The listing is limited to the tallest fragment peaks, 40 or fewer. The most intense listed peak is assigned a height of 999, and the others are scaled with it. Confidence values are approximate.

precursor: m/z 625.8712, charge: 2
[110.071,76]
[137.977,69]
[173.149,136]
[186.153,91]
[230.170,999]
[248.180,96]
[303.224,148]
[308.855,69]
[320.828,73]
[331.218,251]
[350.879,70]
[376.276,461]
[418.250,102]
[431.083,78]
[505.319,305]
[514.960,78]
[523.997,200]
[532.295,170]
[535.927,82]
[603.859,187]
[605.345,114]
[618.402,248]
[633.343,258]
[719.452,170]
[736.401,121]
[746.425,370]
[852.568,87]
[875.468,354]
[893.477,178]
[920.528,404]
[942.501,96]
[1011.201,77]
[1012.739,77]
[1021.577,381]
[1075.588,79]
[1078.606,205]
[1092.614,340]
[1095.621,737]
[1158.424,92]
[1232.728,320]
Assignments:
- y(1), 376.276
- y(2), 505.319
- y(3), 618.402
- y(4), 719.452
- y(6), 920.528
- b(1), 331.218
- b(2), 418.250
- b(3), 532.295
- b(4), 633.343
- b(5), 746.425
- b(6), 875.468
- a(1), 303.224
- a(4), 605.345
- intact tag, 230.170
Best hit: [TMT6plex]-TSNTLEK[TMT6plex]
Posterior probability: 99%
Could also be: none found
Modifications: a TMT 6/10/11-plex tag on the N-terminus and a TMT 6/10/11-plex tag on K7 | Monoisotopic mass: 1249.7284 Da | Error: -0.4 ppm | Bond coverage: 6 of 6 | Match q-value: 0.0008 | Protein match: Small ArfGAP2 (SMAP2, A0A8C0P5R5) | Organism: Canis lupus | Measured neutral mass: 1249.728 Da

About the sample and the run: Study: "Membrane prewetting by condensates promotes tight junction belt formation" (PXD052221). The sample was obtained from Canis lupus familiaris. Time-resolved APEX2 proximity proteomics of ZO-1 in MDCK-II cells after a calcium switch, to follow how tight junction composition changes during belt assembly. Samples are compared with the calcium-depleted state (time zero) using TMT10plex labelling. Recorded for this sample: strain: MDCK-II. Digestion protease: trypsin. MS/MS acquired on Orbitrap Fusion Lumos.